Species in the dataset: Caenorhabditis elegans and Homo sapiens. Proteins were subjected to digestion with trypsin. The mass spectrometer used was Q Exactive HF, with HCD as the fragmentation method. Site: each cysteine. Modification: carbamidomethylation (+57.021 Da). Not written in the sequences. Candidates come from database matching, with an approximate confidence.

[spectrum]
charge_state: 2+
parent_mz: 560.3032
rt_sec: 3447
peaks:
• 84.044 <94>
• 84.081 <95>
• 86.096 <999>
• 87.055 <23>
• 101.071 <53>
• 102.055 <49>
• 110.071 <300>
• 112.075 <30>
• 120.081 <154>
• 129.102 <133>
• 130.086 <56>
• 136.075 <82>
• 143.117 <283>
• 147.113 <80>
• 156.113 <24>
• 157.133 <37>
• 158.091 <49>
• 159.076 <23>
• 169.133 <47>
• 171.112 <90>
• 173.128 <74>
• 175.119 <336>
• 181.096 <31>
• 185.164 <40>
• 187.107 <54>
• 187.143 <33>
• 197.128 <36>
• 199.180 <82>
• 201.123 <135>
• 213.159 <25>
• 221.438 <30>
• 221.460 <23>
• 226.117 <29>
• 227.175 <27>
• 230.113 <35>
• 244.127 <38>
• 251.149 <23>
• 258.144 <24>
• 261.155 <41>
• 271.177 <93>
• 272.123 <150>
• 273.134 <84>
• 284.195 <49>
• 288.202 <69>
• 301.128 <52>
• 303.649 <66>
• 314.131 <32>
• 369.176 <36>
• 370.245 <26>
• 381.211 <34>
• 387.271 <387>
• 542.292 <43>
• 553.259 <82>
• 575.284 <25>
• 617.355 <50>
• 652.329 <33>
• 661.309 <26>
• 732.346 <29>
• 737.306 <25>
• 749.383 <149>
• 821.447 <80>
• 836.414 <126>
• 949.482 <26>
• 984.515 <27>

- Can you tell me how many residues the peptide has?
  Its length is 11 residues.

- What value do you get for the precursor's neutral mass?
  1118.592 Da, obtained as 2 × (m/z − 1.00728).

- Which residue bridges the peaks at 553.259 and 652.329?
  Between the peaks lies a gap of 99.070, matching valine (V), for which the residue mass is 99.068.

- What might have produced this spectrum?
  GIISPVGDAYK (0.99)

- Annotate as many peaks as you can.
    84.081 imm(K-NH3)
  86.096 imm(L/I)
  129.102 y1-H2O+
  130.086 y1-NH3+
  136.075 imm(Y)
  143.117 a2+
  147.113 y1+
  171.112 b2+
  272.123 internal VGD
  284.195 b3+
  369.176 internal PVGD
  381.211 y3+
  553.259 y5+
  652.329 y6+
  732.346 y7-NH3+
  749.383 y7+
  836.414 y8+
  949.482 y9+

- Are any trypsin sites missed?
  No, none.

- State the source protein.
  Nicotinamide/nicotinic acid mononucleotide adenylyltransferase 1 (NMNAT1, Q9HAN9, Homo sapiens), residues 46 to 56.